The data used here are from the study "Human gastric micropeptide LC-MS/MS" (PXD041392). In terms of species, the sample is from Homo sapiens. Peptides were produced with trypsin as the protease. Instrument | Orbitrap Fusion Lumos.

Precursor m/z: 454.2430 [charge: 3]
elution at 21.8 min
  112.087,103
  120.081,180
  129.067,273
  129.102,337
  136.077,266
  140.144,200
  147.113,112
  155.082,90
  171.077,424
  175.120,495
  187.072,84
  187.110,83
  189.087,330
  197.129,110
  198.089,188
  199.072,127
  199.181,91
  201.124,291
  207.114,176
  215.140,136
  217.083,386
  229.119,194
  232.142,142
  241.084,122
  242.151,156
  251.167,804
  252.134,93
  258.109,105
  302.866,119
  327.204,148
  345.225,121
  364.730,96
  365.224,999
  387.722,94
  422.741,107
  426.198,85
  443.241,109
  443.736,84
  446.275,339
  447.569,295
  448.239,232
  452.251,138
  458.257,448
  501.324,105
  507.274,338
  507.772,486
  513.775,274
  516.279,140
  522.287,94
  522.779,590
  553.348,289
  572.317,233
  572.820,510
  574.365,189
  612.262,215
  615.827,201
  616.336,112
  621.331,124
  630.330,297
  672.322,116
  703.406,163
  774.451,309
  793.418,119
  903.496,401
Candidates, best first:
* TDLQEAEKTIGR | 99%
Modifications: none
Theoretical neutral mass: 1359.6994 Da
Mass error: +5.7 ppm
Share of listed intensity explained: 38%
Cleavages seen: 11 of 11
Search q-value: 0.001
Taxon: Homo sapiens
Observed mass: 1359.707 Da
Cleavage: one end was not made by the enzyme
Fragment annotation:
- 112.087: imm. R-NH3
- 175.120: y1+
- 189.087: a2+
- 199.072: b2-H2O+
- 217.083: b2+
- 232.142: y2+
- 345.225: y3+
- 387.722: y7++
- 443.241: y8-H2O++
- 443.736: y8-NH3++
- 446.275: y4+
- 448.239: p-H2O+++
- 452.251: y8++
- 507.274: y9-H2O++
- 507.772: y9-NH3++
- 516.279: y9++
- 572.820: y10++
- 574.365: y5+
- 621.331: y11-H2O++
- 630.330: y11++
- 703.406: y6+
- 774.451: y7+
- 903.496: y8+